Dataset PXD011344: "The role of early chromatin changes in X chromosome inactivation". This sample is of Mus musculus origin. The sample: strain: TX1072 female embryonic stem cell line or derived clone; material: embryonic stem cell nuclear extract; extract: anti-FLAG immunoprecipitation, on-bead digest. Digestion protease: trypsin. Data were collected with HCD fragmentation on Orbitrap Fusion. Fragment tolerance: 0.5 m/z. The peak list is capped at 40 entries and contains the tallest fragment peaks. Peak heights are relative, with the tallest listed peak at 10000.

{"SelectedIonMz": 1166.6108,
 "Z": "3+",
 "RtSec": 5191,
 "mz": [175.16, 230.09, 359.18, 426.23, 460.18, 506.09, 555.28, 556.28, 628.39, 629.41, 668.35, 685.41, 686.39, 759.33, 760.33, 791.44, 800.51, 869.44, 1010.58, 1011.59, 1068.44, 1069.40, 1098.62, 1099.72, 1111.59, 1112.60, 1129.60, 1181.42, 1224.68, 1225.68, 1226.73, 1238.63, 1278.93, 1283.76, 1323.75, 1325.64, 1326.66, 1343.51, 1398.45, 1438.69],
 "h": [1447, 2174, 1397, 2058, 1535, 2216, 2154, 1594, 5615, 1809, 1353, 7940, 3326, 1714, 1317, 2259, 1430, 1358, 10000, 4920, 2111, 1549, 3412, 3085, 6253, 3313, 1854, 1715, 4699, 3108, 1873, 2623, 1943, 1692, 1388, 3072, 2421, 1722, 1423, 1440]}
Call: TQETILQQRPSVFQGTN[+0.9840]GTSVITPLDPTAQLR
Confidence: speculative, 15%
Runners-up: TQETILQQR[+0.9840]PSVFQGTNGTSVITPLDPTAQLR (speculative, 15%); another sequence or form (fair, 70%)
Peak identities, taking the likeliest candidate: 1010.58 (y9), 685.41 (y6), 1111.59 (y10), 1011.59 (y9+i), 1224.68 (y11), 1098.62 (b9), 1112.60 (y10+i), 1225.68 (y11+i), 506.09 (y9²⁺), 230.09 (b2), 555.28 (b5-H2O), 1278.93 (y24²⁺), 460.18 (b4), 175.16 (y1), 800.51 (y7), 1398.45 (b26-H2O²⁺ or y26-NH3²⁺), 359.18 (b3), 1323.75 (y12), 668.35 (b6-H2O or y6-NH3)